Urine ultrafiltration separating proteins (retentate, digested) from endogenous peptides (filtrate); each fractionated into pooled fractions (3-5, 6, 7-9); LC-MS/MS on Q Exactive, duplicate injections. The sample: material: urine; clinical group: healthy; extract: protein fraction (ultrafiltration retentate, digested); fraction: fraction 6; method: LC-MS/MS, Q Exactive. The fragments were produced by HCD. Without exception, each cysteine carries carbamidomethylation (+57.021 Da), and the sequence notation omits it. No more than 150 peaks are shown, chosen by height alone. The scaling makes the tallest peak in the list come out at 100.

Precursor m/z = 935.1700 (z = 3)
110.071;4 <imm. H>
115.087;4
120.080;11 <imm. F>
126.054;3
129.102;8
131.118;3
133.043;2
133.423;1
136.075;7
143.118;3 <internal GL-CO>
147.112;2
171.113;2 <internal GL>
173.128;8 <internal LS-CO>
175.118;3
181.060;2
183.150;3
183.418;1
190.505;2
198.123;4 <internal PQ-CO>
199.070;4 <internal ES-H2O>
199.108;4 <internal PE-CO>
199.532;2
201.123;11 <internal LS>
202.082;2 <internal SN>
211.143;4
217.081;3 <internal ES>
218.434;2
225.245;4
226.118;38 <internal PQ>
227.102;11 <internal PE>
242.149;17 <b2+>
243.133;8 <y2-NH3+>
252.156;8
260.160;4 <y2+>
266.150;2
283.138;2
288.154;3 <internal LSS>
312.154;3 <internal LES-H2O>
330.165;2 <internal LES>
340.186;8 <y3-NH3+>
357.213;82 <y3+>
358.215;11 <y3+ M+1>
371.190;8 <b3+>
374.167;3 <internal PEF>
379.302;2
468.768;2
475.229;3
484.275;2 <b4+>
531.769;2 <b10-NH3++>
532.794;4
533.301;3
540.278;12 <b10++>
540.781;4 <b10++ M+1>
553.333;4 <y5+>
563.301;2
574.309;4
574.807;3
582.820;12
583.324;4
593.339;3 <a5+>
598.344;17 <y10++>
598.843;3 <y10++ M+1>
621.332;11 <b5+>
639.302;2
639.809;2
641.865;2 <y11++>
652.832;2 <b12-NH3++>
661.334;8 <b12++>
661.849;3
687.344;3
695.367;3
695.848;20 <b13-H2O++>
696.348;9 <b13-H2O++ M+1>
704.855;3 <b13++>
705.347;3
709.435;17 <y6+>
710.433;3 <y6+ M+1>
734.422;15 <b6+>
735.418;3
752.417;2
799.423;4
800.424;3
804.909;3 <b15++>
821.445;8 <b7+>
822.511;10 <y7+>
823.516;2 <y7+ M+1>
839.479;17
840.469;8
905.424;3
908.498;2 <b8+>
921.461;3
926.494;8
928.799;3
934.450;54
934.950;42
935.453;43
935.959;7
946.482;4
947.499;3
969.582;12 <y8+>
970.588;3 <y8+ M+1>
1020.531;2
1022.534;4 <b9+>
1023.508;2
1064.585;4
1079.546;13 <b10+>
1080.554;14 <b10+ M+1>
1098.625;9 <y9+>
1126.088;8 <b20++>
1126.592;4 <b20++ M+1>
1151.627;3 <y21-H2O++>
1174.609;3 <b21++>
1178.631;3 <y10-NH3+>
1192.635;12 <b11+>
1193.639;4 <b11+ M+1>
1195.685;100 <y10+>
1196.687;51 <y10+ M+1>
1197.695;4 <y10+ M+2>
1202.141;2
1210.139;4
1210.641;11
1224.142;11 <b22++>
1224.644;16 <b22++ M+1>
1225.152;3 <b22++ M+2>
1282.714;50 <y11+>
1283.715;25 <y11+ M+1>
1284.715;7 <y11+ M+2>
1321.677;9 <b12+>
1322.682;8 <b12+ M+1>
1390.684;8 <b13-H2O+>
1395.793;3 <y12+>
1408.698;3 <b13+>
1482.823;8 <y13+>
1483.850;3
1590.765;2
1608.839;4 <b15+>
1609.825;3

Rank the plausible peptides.
LQELHLSSNGLESLSPEFLRPVPQL
Confidence: 99%

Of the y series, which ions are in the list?
y2, y3, y5, y6, y7, y8, y9, y10, y11, y12 and y13.

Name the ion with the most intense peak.
Identity of m/z 1195.685: y10+ - the last 10 residues (PEFLRPVPQL), charge 1+.

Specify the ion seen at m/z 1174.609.
That's b21++ at m/z 1174.609, in other words the first 21 residues (LQELHLSSNGLESLSPEFLRP), charge 2+.